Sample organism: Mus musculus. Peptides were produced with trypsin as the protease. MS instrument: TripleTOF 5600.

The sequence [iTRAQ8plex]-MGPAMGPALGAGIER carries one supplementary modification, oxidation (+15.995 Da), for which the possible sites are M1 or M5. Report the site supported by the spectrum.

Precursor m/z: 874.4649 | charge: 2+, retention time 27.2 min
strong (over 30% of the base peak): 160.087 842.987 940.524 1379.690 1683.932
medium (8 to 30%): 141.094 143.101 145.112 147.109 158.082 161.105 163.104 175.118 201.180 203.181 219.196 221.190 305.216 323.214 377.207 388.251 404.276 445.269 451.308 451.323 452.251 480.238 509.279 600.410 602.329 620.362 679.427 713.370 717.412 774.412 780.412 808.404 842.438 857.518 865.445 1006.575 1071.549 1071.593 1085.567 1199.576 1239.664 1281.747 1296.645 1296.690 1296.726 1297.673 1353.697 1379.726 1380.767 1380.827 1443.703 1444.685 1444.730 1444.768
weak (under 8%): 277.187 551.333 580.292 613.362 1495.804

Assigned site M1: [iTRAQ8plex]-M[Oxidation]GPAMGPALGAGIER. Judged by b1 at 452.251, y13 at 1239.664 and y14 at 1296.690, the fit is to M1 and not to M5.

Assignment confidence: 98%
Identified fragments: 175.118 [y1] | 305.216 [intact tag] | 452.251 [b1] | 509.279 [b2] | 602.329 [y6] | 613.362 [b4-CH4SO] | 780.412 [a5] | 808.404 [b5] | 865.445 [prec-H2O++] | 940.524 [y10] | 1071.549 [y11] | 1239.664 [y13] | 1296.690 [y14] | 1380.767 [b13-CH4SO] | 1444.768 [b13]